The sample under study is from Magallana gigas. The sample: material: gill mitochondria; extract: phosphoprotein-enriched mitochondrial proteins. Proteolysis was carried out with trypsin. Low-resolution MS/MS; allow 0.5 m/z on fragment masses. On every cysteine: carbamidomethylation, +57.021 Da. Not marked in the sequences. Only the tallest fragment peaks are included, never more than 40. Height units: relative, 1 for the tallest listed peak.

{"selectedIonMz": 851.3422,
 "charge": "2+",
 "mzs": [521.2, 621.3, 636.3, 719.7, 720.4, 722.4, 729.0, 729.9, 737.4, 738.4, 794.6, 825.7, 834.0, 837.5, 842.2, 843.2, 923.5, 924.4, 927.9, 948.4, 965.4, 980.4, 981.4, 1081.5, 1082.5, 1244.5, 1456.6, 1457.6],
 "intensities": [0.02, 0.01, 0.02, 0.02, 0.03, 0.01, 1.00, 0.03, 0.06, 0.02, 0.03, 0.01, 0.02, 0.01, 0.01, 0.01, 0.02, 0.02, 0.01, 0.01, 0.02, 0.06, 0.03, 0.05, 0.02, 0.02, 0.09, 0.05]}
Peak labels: 521.2 [y3 +CWR], 636.3 [y4 +D], 737.4 [y5 +T], 923.5 [y6 +W], 980.4 [y7 +G], 1081.5 [y8 +T], 1456.6 [y11 +PDY], 729.0 [y11^2], 794.6 [y12^2 +M], 965.4 [b8], 948.4 [b8-17], 738.4 [y5 iso1], 924.4 [y6 iso1], 981.4 [y7 iso1], 1082.5 [y8 iso1], 1457.6 [y11 iso1]
Candidate sequences:
#1 NMPDYTGWTDCWR [0.99]
Modified residues: only the fixed ones
Molecular formula: C74H100N20O23S2
Calculated mass: 1700.6712 Da
Measured neutral mass: 1700.670 Da
Residues the ladder does not order: P3-Y5, C11-R13